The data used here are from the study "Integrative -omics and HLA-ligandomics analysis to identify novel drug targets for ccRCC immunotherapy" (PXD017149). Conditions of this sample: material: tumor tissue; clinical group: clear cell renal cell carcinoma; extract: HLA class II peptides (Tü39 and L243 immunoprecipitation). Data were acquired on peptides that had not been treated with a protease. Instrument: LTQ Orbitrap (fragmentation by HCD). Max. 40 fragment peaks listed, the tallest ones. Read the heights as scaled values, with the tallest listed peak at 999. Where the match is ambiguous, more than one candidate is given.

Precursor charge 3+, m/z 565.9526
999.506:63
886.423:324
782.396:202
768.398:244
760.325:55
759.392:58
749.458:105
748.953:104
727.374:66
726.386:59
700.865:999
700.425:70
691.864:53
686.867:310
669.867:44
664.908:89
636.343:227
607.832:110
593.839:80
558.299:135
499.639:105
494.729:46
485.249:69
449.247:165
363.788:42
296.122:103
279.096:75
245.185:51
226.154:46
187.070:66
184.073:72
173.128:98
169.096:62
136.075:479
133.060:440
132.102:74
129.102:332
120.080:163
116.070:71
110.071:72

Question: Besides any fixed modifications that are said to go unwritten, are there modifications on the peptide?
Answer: No, there is none to report.

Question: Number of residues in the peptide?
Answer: Its length is 15 residues.

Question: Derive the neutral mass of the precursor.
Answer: It comes to 1694.836 Da, via (m/z − 1.00728) × 3.

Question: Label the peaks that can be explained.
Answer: 133.060 -> y(1), 296.122 -> y(2), 187.070 -> b(2), 449.247 -> b(8)++, 558.299 -> b(10)++, 607.832 -> b(11)++, 636.343 -> b(12)++, 700.865 -> b(13)++, 782.396 -> b(14)++, 279.096 -> y(2)-NH3, 691.864 -> b(13)-H2O++, 120.080 -> imm F, 136.075 -> imm Y

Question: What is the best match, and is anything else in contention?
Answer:
1. EGVRRALDFAVGEYN: near certain

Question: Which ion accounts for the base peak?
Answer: That's b(13)++ at m/z 700.865, in other words the first 13 residues (EGVRRALDFAVGE), charge 2+.

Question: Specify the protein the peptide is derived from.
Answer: Cystatin-C (CST3, P01034), residues 47 to 61.

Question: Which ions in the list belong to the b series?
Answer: b2, b8, b10, b11, b12, b13 and b14.

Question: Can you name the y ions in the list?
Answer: y1 and y2.